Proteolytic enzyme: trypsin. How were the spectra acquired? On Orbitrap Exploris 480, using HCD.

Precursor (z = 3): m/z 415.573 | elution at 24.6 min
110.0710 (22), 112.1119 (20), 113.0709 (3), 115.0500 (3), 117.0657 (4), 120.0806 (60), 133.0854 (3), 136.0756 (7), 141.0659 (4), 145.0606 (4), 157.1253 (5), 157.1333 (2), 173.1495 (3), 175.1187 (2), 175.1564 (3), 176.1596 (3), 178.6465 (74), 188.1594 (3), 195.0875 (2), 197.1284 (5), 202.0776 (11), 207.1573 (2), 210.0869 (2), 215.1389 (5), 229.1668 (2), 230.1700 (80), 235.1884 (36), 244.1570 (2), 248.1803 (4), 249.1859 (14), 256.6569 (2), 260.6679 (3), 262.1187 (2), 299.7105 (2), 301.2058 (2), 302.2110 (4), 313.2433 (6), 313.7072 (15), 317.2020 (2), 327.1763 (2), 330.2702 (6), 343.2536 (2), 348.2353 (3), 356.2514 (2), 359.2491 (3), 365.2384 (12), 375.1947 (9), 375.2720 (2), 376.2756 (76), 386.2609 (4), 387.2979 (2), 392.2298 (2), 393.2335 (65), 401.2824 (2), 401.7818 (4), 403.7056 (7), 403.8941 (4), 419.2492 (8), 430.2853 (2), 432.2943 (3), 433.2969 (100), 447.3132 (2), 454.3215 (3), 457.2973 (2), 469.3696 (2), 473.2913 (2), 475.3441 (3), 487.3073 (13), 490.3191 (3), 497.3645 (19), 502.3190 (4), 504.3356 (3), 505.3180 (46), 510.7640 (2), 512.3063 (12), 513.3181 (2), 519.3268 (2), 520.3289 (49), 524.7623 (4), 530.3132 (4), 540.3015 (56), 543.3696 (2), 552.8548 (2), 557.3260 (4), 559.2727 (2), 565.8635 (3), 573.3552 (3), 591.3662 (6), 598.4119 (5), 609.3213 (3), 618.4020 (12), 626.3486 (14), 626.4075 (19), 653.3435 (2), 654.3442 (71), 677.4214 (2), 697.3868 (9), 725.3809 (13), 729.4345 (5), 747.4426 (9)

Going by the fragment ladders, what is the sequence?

Precursor: m/z 415.573; charge: 3+; neutral mass: 1243.697 Da.

y series, C-terminal residue first, counted from water plus a proton (19.018):
y1 376.2756: +357.2578 = K(+229.16)
y2 433.2969: +57.0213 = G
y3 520.3289: +87.0320 = S
y4 591.3662: +71.0373 = A
From the final y ion to the whole peptide (MH+): 653.34 = residues not identified by this step

b ions read from the N-terminal end; the starting point is a proton (1.007):
b1 393.2335: +392.2262 = Y with the terminal +229.16
b2 540.3015: +147.0680 = F
b3 654.3442: +114.0427 = N
b4 725.3809: +71.0367 = A
(MH+ - H2O) less the final b ion: 501.31 = residues not identified by this step

So the match is [+229.1629]-YFNASGK[+229.1629], and its mass works out to 1243.697 Da.

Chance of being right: 0.99
Peaks accounted for: 376.2756 -> y1 | 433.2969 -> y2 | 520.3289 -> y3 | 260.6679 -> y3^2+ | 591.3662 -> y4 | 393.2335 -> b1 | 540.3015 -> b2 | 654.3442 -> b3 | 725.3809 -> b4 | 359.2491 -> y1-NH3 | 502.3190 -> y3-H2O | 573.3552 -> y4-H2O | 365.2384 -> a1 | 512.3063 -> a2 | 626.3486 -> a3 | 697.3868 -> a4 | 117.0657 -> int. SG-CO | 145.0606 -> int. SG | 262.1187 -> int. FN | 120.0806 -> immonium F | 136.0756 -> immonium Y | 230.1700 -> tag ion